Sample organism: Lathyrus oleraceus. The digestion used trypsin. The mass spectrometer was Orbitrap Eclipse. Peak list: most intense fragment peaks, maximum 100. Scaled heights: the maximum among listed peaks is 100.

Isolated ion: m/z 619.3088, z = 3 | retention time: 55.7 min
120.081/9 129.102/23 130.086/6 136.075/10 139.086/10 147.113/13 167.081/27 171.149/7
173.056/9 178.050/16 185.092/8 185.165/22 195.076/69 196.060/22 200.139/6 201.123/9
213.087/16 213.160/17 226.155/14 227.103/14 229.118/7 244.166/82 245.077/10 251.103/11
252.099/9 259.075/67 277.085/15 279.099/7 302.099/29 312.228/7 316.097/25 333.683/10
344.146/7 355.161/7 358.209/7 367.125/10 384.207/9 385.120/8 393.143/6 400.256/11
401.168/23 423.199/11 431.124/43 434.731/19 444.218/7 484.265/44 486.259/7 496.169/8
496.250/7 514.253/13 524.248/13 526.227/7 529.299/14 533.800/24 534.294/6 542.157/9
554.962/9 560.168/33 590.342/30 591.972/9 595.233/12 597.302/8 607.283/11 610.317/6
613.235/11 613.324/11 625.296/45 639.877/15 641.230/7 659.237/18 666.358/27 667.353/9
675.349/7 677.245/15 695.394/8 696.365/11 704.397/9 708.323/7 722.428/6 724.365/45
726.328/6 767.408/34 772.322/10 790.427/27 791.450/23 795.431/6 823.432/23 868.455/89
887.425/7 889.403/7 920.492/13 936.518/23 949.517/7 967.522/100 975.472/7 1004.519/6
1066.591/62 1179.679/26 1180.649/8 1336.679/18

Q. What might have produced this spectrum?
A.
  EM[Oxidation]GDEVLVVTTHEGVPK	0.99

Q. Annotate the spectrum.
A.
| m/z | ion |
|---|---|
| 147.113 | y1 |
| 244.166 | y2 |
| 400.256 | y4 |
| 529.299 | y5 |
| 666.358 | y6 |
| 333.683 | y6++ |
| 767.408 | y7 |
| 384.207 | y7++ |
| 868.455 | y8 |
| 434.731 | y8++ |
| 967.522 | y9 |
| 484.265 | y9++ |
| 1066.591 | y10 |
| 533.800 | y10++ |
| 1179.679 | y11 |
| 590.342 | y11++ |
| 639.877 | y12++ |
| 704.397 | y13++ |
| 790.427 | y15++ |
| 277.085 | b2 |
| 677.245 | b6 |
| 889.403 | b8 |
| 129.102 | y1-H2O |
| 130.086 | y1-NH3 |
| 226.155 | y2-H2O |
| 949.517 | y9-H2O |
| 695.394 | y13-H2O++ |
| 213.087 | b2-CH4SO |
| 259.075 | b2-H2O |
| 316.097 | b3-H2O |
| 431.124 | b4-H2O |
| 560.168 | b5-H2O |
| 659.237 | b6-H2O |
| 726.328 | b7-CH4SO |
| 772.322 | b7-H2O |
| 173.056 | int(GD) |
| 185.165 | int(VL-CO) |
| 201.123 | int(VT) |
| 213.160 | int(VL) |
| 229.118 | int(EV) |
| 245.077 | int(DE) |
| 302.099 | int(GDE) |
| 312.228 | int(VLV) |
| 344.146 | int(DEV) |
| 401.168 | int(GDEV) |
| 423.199 | int(HEGV) |

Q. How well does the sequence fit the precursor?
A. Since the calculated m/z is 619.3084, the error works out to +0.7 ppm.

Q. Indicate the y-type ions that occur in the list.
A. y1, y2, y4, y5, y6, y7, y8, y9, y10, y11, y12, y13 and y15.